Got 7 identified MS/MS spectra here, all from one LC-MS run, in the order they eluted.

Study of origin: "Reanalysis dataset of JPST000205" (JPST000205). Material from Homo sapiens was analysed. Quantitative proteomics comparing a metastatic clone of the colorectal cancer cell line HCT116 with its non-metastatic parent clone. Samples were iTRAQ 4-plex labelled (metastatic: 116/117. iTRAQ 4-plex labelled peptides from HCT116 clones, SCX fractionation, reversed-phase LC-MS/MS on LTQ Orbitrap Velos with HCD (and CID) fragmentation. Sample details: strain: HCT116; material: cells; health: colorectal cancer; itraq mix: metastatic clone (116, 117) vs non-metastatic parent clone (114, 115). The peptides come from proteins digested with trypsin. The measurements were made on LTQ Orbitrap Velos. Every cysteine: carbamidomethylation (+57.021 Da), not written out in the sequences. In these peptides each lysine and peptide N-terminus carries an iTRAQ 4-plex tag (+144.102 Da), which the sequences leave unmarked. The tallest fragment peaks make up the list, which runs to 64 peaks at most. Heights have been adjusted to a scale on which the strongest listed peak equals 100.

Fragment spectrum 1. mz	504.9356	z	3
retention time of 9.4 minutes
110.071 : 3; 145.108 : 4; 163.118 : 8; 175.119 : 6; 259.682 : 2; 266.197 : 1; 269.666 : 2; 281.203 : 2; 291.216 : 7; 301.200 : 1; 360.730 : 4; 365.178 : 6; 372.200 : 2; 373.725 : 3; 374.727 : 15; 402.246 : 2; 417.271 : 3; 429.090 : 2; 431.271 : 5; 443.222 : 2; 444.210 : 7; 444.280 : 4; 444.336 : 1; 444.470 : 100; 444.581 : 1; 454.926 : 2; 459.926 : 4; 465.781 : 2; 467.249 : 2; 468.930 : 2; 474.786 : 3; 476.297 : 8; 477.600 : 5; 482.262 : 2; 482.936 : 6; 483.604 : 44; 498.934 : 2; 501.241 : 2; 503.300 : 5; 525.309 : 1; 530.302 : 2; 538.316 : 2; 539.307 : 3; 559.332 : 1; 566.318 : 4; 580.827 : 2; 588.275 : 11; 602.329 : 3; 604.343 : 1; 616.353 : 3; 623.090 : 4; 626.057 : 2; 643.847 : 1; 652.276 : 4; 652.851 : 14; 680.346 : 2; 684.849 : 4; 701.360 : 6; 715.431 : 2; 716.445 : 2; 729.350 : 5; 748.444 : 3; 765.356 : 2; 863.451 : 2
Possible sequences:
#1 TKTEISEM[Oxidation]NR, 0.90
Calculated monoisotopic mass: 1511.7857 Da | Mass error: -0.5 ppm | Cleavages seen: 6 of 9 | Taxon: Homo sapiens | Neutral mass: 1511.785 Da | Residues whose order the peaks leave open: T1-K2, T3-E4, M8-N9
Annotated peaks: 175.119 is y1+, 652.276 is y5+, 765.356 is y6+, 259.682 is b2++, 748.444 is b4+, 374.727 is b4++, 431.271 is b5++, 474.786 is b6++, 539.307 is b7++, 372.200 is y3-CH4SO+, 501.241 is y4-CH4SO+, 588.275 is y5-CH4SO+, 701.360 is y6-CH4SO+, 301.200 is b3-H2O++, 465.781 is b6-H2O++, 530.302 is b7-H2O++, 483.604 is precursor-CH4SO+++, 498.934 is precursor-H2O+++, 145.108 is cleaved tag

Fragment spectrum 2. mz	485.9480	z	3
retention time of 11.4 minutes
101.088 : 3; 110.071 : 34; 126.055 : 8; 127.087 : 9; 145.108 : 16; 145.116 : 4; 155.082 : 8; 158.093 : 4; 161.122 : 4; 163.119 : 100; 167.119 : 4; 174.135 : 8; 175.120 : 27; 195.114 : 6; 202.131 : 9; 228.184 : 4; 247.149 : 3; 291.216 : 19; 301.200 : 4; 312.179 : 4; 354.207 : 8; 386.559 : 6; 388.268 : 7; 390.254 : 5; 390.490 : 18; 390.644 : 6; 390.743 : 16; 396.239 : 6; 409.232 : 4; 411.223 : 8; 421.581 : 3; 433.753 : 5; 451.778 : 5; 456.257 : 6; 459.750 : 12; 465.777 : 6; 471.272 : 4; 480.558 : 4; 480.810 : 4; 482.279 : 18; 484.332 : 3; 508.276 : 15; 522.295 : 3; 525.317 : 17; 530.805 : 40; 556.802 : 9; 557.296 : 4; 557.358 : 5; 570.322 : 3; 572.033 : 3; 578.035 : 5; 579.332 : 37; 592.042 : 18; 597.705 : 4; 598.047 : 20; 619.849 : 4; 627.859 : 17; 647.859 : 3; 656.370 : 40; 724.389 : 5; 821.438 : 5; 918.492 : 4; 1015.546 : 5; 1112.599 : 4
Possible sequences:
#1 GAPAPPPPAQPRR, 0.90
Calculated monoisotopic mass: 1454.8228 Da | Mass error: -0.4 ppm | Cleavages seen: 5 of 12 | Taxon: Homo sapiens | Neutral mass: 1454.822 Da | Residues whose order the peaks leave open: A2-A4, P8-R13
Annotated peaks: 724.389 is y6+, 821.438 is y7+, 411.223 is y7++, 918.492 is y8+, 459.750 is y8++, 1015.546 is y9+, 508.276 is y9++, 202.131 is b1+, 158.093 is y1-NH3+, 174.135 is a1+, 145.108 is cleaved tag

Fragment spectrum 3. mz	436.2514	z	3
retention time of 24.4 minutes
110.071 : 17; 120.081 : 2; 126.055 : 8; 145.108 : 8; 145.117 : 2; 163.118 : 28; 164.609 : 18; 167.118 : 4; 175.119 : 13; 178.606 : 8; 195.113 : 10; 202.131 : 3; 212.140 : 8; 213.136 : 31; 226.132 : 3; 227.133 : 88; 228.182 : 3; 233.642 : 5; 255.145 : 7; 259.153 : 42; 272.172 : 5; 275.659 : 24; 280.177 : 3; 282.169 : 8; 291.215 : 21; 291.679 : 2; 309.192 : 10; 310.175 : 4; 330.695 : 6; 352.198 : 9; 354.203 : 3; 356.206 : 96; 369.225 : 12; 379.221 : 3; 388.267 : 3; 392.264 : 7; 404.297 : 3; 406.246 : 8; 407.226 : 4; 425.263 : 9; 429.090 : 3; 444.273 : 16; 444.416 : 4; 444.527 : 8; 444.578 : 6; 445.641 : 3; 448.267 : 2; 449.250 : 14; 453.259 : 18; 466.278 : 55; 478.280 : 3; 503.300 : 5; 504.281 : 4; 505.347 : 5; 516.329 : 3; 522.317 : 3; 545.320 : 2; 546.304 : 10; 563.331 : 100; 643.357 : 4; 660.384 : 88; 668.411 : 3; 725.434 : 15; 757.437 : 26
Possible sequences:
#1 GGPPPPPPPPPR, 0.99
Calculated monoisotopic mass: 1305.7315 Da | Mass error: +0.6 ppm | Cleavages seen: 11 of 11 | Taxon: Homo sapiens | Neutral mass: 1305.732 Da | Residues whose order the peaks leave open: none
Annotated peaks: 175.119 is y1+, 272.172 is y2+, 369.225 is y3+, 466.278 is y4+, 233.642 is y4++, 563.331 is y5+, 282.169 is y5++, 660.384 is y6+, 330.695 is y6++, 757.437 is y7+, 379.221 is y7++, 202.131 is b1+, 259.153 is b2+, 356.206 is b3+, 453.259 is b4+, 255.145 is y2-NH3+, 352.198 is y3-NH3+, 448.267 is y4-H2O+, 449.250 is y4-NH3+, 546.304 is y5-NH3+, 643.357 is y6-NH3+, 425.263 is a4+, 167.118 is int PP-CO, 195.113 is int PP, 145.108 is cleaved tag

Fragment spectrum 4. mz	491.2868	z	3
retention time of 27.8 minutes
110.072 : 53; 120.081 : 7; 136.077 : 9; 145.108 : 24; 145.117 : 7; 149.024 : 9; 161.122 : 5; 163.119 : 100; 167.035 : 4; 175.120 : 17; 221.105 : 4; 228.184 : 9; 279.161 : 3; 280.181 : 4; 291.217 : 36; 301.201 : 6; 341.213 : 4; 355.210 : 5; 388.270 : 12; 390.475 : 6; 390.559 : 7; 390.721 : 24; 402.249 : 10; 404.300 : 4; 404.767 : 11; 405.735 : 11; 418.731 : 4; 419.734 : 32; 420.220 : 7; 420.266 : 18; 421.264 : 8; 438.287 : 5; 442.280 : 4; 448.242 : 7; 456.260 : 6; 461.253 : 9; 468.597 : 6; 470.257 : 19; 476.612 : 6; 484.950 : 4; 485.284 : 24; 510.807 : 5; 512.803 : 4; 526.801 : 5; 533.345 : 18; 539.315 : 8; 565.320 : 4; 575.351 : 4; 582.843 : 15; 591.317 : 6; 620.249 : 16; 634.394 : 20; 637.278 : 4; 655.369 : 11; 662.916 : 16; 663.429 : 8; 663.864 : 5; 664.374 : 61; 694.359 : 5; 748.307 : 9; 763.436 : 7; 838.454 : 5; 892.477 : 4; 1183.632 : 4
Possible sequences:
#1 YKEETIEK, 0.90
Calculated monoisotopic mass: 1470.8295 Da | Mass error: +6.1 ppm | Cleavages seen: 7 of 7 | Taxon: Homo sapiens | Neutral mass: 1470.839 Da | Residues whose order the peaks leave open: none
Annotated peaks: 291.217 is y1+, 533.345 is y3+, 634.394 is y4+, 763.436 is y5+, 892.477 is y6+, 582.843 is y7++, 355.210 is b3++, 838.454 is b4+, 419.734 is b4++, 470.257 is b5++, 526.801 is b6++, 591.317 is b7++, 402.249 is y2-H2O+, 461.253 is b5-H2O++, 280.181 is a1+, 485.284 is precursor-H2O+++, 136.077 is Y immonium, 145.108 is cleaved tag

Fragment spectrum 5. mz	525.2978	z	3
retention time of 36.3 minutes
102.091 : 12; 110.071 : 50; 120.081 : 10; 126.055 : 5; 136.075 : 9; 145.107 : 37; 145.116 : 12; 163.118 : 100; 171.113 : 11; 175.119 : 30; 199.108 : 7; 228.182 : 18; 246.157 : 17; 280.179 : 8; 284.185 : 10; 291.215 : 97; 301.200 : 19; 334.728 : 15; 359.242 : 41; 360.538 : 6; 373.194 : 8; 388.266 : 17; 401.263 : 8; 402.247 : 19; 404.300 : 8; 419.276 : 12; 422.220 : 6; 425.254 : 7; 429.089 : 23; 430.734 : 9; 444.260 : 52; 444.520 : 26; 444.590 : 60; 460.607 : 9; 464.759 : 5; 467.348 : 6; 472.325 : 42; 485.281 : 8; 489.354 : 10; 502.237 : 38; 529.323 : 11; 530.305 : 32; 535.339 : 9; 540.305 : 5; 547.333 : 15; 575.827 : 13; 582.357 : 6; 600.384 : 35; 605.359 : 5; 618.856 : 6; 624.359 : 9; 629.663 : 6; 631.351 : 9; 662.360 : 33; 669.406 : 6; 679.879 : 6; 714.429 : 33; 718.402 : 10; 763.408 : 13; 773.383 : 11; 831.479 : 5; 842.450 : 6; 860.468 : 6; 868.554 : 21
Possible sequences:
#1 TIIQNPTDQQK, 0.99
Calculated monoisotopic mass: 1572.8715 Da | Mass error: +0.0 ppm | Cleavages seen: 10 of 10 | Taxon: Homo sapiens | Neutral mass: 1572.872 Da | Residues whose order the peaks leave open: none
Annotated peaks: 291.215 is y1+, 419.276 is y2+, 547.333 is y3+, 662.360 is y4+, 763.408 is y5+, 860.468 is y6+, 430.734 is y6++, 246.157 is b1+, 359.242 is b2+, 472.325 is b3+, 600.384 is b4+, 714.429 is b5+, 401.263 is y2-H2O+, 402.247 is y2-NH3+, 529.323 is y3-H2O+, 530.305 is y3-NH3+, 842.450 is y6-H2O+, 422.220 is y6-NH3++, 145.107 is cleaved tag

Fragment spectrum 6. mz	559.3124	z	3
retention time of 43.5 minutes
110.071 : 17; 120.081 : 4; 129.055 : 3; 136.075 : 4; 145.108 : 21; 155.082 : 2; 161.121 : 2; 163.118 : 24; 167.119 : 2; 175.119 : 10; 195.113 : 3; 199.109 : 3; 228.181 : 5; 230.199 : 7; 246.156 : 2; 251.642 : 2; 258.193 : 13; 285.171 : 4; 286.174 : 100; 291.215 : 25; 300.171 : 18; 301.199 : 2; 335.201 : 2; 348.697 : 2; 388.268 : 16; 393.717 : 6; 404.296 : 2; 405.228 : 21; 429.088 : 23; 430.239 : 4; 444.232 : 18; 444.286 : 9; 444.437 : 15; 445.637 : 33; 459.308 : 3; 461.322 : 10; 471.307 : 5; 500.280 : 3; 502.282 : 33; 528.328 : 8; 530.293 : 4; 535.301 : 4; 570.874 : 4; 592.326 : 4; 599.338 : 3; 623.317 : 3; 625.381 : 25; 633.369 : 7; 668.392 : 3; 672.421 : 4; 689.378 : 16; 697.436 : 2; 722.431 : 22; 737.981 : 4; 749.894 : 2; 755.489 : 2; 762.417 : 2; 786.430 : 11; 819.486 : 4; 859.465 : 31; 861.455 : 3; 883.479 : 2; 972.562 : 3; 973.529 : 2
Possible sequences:
#1 LM[Oxidation]PPPPPPPGPM[Oxidation]K, 0.99
Calculated monoisotopic mass: 1674.9081 Da | Mass error: +4.3 ppm | Cleavages seen: 10 of 12 | Neutral mass: 1674.915 Da | Residues whose order the peaks leave open: P11-M12
Annotated peaks: 291.215 is y1+, 535.301 is y3+, 592.326 is y4+, 689.378 is y5+, 786.430 is y6+, 393.717 is y6++, 883.479 is y7+, 258.193 is b1+, 405.228 is b2+, 502.282 is b3+, 599.338 is b4+, 471.307 is y3-CH4SO+, 528.328 is y4-CH4SO+, 625.381 is y5-CH4SO+, 722.431 is y6-CH4SO+, 819.486 is y7-CH4SO+, 230.199 is a1+, 145.108 is cleaved tag

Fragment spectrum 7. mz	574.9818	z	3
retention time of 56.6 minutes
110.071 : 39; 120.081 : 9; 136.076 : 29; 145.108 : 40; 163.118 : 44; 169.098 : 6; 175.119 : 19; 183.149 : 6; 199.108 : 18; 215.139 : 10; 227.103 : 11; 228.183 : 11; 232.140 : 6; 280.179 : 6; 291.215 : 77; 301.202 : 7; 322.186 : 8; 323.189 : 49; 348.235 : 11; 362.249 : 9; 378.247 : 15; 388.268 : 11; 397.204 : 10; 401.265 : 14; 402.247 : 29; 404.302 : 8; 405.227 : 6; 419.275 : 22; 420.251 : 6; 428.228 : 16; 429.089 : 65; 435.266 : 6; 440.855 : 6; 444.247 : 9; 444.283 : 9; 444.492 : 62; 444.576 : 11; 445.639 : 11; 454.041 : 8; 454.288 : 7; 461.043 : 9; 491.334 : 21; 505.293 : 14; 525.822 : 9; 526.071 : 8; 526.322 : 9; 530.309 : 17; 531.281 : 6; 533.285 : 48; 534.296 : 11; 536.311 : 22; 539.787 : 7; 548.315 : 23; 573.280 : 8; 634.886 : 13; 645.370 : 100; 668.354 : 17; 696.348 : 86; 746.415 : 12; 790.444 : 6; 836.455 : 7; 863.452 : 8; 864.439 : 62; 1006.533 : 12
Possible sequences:
#1 PYQYPALTPEQK, 0.99
Calculated monoisotopic mass: 1721.9232 Da | Mass error: +0.2 ppm | Cleavages seen: 9 of 11 | Taxon: Homo sapiens | Neutral mass: 1721.924 Da | Residues whose order the peaks leave open: P1-Y2, P5-A6
Annotated peaks: 291.215 is y1+, 419.275 is y2+, 548.315 is y3+, 645.370 is y4+, 323.189 is y4++, 746.415 is y5+, 405.227 is b2+, 533.285 is b3+, 696.348 is b4+, 864.439 is b6+, 401.265 is y2-H2O+, 402.247 is y2-NH3+, 530.309 is y3-H2O+, 505.293 is a3+, 668.354 is a4+, 836.455 is a6+, 169.098 is int PA, 199.108 is int TP, 215.139 is int LT, 227.103 is int PE, 136.076 is Y immonium, 145.108 is cleaved tag, 534.296 is b3+ isotope